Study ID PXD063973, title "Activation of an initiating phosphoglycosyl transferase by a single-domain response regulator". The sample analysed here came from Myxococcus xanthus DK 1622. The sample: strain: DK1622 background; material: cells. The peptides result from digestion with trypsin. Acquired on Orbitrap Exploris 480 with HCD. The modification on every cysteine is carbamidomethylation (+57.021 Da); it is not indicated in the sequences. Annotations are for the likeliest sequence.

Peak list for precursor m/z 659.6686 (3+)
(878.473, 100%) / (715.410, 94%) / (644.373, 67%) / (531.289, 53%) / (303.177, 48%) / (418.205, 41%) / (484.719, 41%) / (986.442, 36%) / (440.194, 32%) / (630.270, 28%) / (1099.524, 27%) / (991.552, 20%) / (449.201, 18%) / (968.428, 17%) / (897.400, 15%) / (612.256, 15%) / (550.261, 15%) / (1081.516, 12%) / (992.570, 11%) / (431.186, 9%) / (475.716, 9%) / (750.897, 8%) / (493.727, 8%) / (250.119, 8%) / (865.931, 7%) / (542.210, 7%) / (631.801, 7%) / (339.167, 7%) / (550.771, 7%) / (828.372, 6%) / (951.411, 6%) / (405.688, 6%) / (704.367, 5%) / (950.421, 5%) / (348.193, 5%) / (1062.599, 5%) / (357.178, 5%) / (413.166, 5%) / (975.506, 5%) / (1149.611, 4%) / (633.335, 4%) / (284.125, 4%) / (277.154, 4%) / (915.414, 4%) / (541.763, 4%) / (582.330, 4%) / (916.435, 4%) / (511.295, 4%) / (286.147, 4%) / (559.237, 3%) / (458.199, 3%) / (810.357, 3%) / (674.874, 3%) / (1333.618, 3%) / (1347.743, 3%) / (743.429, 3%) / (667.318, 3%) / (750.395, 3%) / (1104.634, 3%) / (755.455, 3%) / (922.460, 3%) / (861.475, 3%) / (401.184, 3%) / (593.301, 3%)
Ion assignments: [(303.177, "y3 +GAR"), (418.205, "y4 +D"), (531.289, "y5 +L"), (644.373, "y6 +I"), (715.410, "y7 +A"), (878.473, "y8 +Y"), (991.552, "y9 +L"), (1062.599, "y10 +A"), (1149.611, "y11 +S"), (1347.743, "y13 +PT"), (593.301, "y17^3"), (559.237, "b5"), (630.270, "b6 +A"), (828.372, "b8 +PT"), (915.414, "b9 +S"), (986.442, "b10 +A"), (1099.524, "b11 +L"), (1333.618, "b13 +YA"), (286.147, "y3-17"), (401.184, "y4-17"), (284.125, "b3-17"), (413.166, "b4-17"), (542.210, "b5-17"), (612.256, "b6-18"), (810.357, "b8-18"), (897.400, "b9-18"), (968.428, "b10-18"), (1081.516, "b11-18"), (277.154, "internal LY"), (348.193, "internal ALY"), (357.178, "internal APTS")]
Candidate: QATEEAPTSALYAILDGAR (prob. 0.99)
Elemental formula: C85H137N23O31
Calculated monoisotopic mass: 1975.9851 Da
Error: -0.6 ppm
Organism: Myxococcus xanthus
Measured neutral mass: 1975.984 Da